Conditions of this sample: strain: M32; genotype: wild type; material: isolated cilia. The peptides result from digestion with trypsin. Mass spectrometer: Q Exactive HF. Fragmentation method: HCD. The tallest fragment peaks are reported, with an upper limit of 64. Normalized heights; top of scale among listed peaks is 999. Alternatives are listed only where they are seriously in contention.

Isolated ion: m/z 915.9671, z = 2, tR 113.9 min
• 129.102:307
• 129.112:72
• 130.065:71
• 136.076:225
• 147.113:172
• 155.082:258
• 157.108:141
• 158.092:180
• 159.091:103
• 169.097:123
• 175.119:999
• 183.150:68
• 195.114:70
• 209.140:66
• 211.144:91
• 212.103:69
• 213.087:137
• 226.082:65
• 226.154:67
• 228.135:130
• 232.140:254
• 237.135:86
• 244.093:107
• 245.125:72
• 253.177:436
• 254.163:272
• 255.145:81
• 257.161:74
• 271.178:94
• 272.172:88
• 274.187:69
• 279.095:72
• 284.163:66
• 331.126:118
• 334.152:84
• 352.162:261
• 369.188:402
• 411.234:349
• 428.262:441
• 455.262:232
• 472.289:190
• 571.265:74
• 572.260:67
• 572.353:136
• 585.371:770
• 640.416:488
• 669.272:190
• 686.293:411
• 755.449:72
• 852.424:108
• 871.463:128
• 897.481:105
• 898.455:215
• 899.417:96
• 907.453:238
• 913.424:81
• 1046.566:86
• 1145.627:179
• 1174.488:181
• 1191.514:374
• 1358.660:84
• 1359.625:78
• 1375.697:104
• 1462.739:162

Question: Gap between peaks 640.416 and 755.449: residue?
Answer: Observed difference: 115.033. Matching residue: aspartate (D). Residue mass: 115.027.

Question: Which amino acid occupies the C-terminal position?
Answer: R = arginine.

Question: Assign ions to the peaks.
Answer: 175.119 y1 +R, 274.187 y2 +V, 428.262 y4 +PG, 640.416 y6 +LV, 755.449 y7 +D, 1046.566 y9 +QY, 1145.627 y10 +V, 1462.739 y13 +AMD, 254.163 b2 +RP, 369.188 b3 +D, 571.265 b5 +AM, 686.293 b6 +D, 913.424 b8 +VQ, 1191.514 b10 +YD, 157.108 y1-H2O, 158.092 y1-NH3, 257.161 y2-NH3, 411.234 y4-NH3, 237.135 b2-NH3, 352.162 b3-NH3, 669.272 b6-NH3, 1174.488 b10-NH3, 129.112 a1, 907.453 precursor-NH3(2+), 155.082 int(PG), 213.087 int(PD), 228.135 int(VQ), 136.076 immonium Y

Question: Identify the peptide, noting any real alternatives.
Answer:
#1 RPDAMDVQYDLVPGVR [99%]

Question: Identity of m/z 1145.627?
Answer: m/z 1145.627 represents y10, namely the last 10 residues (VQYDLVPGVR), charge 1+.

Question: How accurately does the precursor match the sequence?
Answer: The calculated m/z equals 915.9620; accordingly, the error equals +5.6 ppm.

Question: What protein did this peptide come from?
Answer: Protein kinase domain-containing protein (CHLRE_03g164250v5, A0A2K3DWM0), residues 214 to 229.